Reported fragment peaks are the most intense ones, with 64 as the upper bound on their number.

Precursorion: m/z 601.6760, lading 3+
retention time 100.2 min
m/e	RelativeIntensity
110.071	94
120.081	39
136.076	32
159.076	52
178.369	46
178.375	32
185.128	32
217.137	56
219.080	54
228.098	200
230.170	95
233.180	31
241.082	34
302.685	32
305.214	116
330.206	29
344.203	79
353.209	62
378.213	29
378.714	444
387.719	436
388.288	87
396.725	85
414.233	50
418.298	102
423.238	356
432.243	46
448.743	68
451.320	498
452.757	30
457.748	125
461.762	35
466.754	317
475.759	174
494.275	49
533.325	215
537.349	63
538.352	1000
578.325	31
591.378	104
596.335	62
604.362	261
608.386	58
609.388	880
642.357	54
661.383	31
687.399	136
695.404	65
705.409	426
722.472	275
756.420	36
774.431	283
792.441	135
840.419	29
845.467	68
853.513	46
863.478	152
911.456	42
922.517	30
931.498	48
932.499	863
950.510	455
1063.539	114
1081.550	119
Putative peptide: [TMTpro]-IDATSASMLASK[TMTpro] 0.99
Formula: C65[13C]14H137N15[15N]4O25S
Precursor error: -2.4 ppm
Bond coverage: 11 of 11
Precursor neutral mass: 1802.006 Da
Labelled peaks: 159.08 is int. SA | 185.13 is int. LA | 219.08 is int. SM | 305.21 is tag ion | 418.30 is b1 | 451.32 is y1 | 533.33 is b2 | 538.35 is y2 | 591.38 is y3-H2O | 604.36 is b3 | 609.39 is y3 | 687.40 is b4-H2O | 705.41 is b4 | 722.47 is y4 | 774.43 is b5-H2O | 792.44 is b5 | 845.47 is b6-H2O | 853.51 is y5 | 863.48 is b6 | 922.52 is a7 | 932.50 is b7-H2O | 950.51 is b7 | 1063.54 is b8-H2O | 1081.55 is b8

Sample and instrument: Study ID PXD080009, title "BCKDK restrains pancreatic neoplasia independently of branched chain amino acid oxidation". The sample analysed here came from Mus musculus. Experimental condition: material: pancreas tissue; extract: phosphopeptide enrichment (Fe-NTA). Proteins were subjected to digestion with trypsin. Spectra from Orbitrap Fusion Lumos, fragmentation method HCD.